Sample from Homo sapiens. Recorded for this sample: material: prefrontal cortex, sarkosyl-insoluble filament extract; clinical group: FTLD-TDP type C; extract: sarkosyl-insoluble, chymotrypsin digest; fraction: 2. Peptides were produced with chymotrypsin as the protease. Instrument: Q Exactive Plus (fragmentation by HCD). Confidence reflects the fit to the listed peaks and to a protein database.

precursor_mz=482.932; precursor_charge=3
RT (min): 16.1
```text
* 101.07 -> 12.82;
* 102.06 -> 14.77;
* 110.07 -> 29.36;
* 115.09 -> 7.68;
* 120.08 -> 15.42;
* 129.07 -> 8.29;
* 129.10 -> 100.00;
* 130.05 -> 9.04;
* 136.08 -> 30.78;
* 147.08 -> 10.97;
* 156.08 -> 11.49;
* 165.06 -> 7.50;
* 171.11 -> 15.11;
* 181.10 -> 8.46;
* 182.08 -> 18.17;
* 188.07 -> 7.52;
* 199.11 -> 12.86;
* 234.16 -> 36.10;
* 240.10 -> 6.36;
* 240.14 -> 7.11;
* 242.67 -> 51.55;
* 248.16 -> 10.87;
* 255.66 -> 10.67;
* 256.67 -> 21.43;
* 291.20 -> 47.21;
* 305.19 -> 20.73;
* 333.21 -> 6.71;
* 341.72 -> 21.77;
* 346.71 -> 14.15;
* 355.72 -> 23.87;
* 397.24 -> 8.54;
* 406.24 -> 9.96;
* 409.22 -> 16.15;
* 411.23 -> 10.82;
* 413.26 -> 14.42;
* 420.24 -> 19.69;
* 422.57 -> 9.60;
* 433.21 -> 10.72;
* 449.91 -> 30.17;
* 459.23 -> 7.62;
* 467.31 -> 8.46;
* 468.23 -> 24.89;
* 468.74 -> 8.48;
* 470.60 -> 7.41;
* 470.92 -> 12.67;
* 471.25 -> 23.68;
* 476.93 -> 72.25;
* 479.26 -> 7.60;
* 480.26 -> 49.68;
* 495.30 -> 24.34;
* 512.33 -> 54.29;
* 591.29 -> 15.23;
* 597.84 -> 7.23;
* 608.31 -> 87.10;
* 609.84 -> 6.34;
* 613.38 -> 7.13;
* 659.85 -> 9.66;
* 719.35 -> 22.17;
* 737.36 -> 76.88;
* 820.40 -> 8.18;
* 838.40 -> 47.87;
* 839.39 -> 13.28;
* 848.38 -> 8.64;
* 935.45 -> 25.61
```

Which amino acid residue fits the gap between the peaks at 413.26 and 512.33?
Taking the difference yields 99.07, in agreement with valine (V), residue mass 99.07.

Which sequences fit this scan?
KRQVPTEQARAY (0.99)

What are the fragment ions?
- y5, 608.31
- y6, 737.36
- parent-H2O 3+, 476.93
- b4, 512.33
- y4, 480.26
- y7, 838.40
- Imm-Y, 136.08
- y8, 935.45
- y8 2+, 468.23
- b4-NH3, 495.30
- b6 2+, 355.72
- y6-H2O, 719.35
- b4 2+, 256.67
- b5 2+, 305.19
- b7 2+, 420.24
- y1, 182.08
- y3, 409.22
- y5-NH3, 591.29
- int PT-CO, 171.11
- Imm-E, 102.06
- b3, 413.26
- b6-H2O 2+, 346.71
- int PT, 199.11
- Imm-Q, 101.07
- b4-NH3 2+, 248.16
- b7-H2O 2+, 411.23
- y11 2+, 659.85
- int PT-H2O, 181.10
- y7-H2O, 820.40
- y8-H2O 2+, 459.23
- b10 2+, 597.84

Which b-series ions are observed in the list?
b3, b4, b5, b6, b7 and b10.